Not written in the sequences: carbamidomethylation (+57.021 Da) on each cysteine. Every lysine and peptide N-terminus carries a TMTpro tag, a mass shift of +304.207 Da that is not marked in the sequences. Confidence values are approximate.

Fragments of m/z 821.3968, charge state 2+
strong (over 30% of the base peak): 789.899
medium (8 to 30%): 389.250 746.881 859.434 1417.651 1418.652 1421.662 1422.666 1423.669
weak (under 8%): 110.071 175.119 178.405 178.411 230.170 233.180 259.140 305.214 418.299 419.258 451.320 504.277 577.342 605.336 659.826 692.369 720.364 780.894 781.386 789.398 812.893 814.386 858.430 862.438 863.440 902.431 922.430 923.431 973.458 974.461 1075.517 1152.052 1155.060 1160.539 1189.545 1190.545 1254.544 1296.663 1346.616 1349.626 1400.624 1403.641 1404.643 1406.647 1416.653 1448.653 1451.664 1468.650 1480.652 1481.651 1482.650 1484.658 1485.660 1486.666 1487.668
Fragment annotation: 175.119 y1, 259.140 y2-NH3, 305.214 cleaved tag, 389.250 y3, 419.258 b1, 504.277 y4, 577.342 a2, 605.336 b2, 692.369 a3, 720.364 b3, 789.398 parent-CH4SO^2+, 858.430 y8-CH4SO, 862.438 b5, 922.430 y8, 973.458 y9-CH4SO, 1189.545 b8-CH4SO
Peptide call: NWDAAM(ox)EDLTR [high, 90%]
Modified residues: oxidation on M6; Calculated monoisotopic mass: 1640.7789 Da; Precursor mass error: +0.1 ppm; Explained intensity: 17%; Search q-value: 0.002; Taxon: Homo sapiens; Precursor neutral mass: 1640.779 Da; Order not fixed by the main ion series: M6-E7, L9-T10

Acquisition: Organism(s): Homo sapiens. The sample: strain: HCT116; material: cell lysate; extract: soluble fraction after 48-58 °C heat gradient; multiplexed treatments: water control, O-acetyl-ADP-ribose, ADP-ribose, nicotinamide, NAD, AMP (1 mM each). Protease used: trypsin. Fragmentation was carried out by HCD, with Orbitrap Fusion Lumos as the instrument.